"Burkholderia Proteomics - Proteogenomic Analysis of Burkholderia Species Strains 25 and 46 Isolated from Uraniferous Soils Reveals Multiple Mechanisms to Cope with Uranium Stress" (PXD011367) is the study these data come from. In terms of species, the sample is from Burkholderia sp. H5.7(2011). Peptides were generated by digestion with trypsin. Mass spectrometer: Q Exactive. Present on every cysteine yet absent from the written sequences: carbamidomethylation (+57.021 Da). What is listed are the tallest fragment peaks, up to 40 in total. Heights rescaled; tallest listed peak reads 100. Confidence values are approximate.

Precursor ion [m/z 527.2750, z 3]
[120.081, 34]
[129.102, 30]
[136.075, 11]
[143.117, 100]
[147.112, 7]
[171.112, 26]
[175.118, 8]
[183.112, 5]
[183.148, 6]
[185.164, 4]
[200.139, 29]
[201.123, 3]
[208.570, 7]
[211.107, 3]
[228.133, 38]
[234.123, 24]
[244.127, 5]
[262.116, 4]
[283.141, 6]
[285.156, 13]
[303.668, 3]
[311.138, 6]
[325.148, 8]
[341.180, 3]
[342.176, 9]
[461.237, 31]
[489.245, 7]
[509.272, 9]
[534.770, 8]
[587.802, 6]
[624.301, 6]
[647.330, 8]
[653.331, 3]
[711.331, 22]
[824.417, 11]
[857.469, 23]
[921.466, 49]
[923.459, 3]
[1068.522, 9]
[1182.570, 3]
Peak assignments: y1 +K = 147.112; y4 +SM(ox)K = 509.272; y5 +D = 624.301; y6 +S = 711.331; y7 +L = 824.417; y8 +P = 921.466; y8++ = 461.237; y9++ +F = 534.770; y10 +N = 1182.570; b2 +GL = 171.112; b3 +N = 285.156; y1-H2O = 129.102; y6-CH4SO = 647.330; y8-CH4SO = 857.469; a2 = 143.117; internal-LS-H2O = 183.112; internal-LN-CO = 200.139; internal-LS = 201.123; internal-LN = 228.133; internal-NF-CO = 234.123; internal-NF = 262.116; internal-NLN = 342.176; internal-NLNF = 489.245; imm. F = 120.081
Candidates, best first:
#1 GLNLNFPLSDSM(ox)KK 0.99
Elemental formula: C69H114N18O22S; Calculated mass: 1578.8076 Da; Share of listed intensity explained: 85%; Observed mass: 1578.803 Da